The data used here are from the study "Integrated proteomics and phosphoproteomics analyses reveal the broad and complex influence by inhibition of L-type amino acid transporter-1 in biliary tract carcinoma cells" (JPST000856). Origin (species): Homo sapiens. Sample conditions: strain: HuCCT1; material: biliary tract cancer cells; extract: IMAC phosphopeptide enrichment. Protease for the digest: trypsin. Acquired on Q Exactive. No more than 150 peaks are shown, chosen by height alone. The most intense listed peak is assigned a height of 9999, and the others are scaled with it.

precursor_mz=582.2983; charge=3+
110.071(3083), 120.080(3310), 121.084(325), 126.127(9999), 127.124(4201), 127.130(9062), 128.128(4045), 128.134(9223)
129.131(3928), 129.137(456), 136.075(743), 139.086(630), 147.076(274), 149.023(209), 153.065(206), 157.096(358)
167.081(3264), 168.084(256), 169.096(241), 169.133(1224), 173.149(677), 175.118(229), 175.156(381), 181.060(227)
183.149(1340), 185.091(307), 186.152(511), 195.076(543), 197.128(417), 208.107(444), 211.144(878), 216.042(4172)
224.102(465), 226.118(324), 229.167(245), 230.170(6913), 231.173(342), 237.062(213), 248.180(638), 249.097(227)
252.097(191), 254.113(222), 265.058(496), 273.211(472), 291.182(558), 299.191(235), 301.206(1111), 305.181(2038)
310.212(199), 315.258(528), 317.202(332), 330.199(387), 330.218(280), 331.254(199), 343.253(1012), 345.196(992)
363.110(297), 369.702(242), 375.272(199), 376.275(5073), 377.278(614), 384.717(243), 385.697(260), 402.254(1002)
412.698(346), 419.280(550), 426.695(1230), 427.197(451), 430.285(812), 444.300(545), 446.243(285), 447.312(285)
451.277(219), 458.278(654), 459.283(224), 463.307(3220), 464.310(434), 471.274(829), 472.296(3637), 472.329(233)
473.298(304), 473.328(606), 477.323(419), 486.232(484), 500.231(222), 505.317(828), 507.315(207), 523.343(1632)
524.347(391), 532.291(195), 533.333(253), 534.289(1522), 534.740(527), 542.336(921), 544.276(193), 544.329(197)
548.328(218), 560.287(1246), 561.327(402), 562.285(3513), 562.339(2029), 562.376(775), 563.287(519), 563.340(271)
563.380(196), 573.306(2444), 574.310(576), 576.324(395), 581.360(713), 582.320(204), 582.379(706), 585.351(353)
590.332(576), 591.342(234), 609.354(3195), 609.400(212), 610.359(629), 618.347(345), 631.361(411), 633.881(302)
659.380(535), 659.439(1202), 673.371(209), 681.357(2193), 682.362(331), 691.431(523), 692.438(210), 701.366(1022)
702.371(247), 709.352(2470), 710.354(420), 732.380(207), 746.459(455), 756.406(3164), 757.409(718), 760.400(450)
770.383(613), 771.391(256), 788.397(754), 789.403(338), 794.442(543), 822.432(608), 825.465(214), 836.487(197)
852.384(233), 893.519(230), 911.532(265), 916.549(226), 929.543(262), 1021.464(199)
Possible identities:
- [+229.1629]-ATC[+57.0215]FLPS[+79.9663]PGEK[+229.1629]: secure, 99%
Molecular formula: C69[13C]8H124N15[15N]2O24PS
Theoretical neutral mass: 1743.8673 Da
Precursor error: +3.3 ppm
Cleavages seen: 9 of 10
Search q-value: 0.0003
From protein: Tensin-4 (TNS4, Q8IZW8)
Protein's organism: Homo sapiens
Identified fragments:
- 376.275: y1 +K[+229.1629]
- 505.317: y2 +E
- 562.339: y3 +G
- 330.199: y4²⁺ +P
- 301.206: b1 +[+229.1629]-A
- 402.254: b2 +T
- 562.285: b3 +C[+57.0215]
- 709.352: b4 +F
- 822.432: b5 +L
- 544.329: y3-H2O
- 825.465: y6-H3PO4
- 544.276: b3-H2O
- 273.211: a1
- 534.289: a3
- 681.357: a4
- 794.442: a5
- 120.080: imm F
- 230.170: cleaved tag
- 126.127: tag reporter
- 127.124: tag reporter
- 127.130: tag reporter
- 128.128: tag reporter
- 128.134: tag reporter
- 129.131: tag reporter
- 129.137: tag reporter
- 121.084: imm F iso1
- 231.173: cleaved tag iso1
- 377.278: y1 iso1
- 563.287: b3 iso1
- 563.340: y3 iso1
- 682.362: a4 iso1
- 710.354: b4 iso1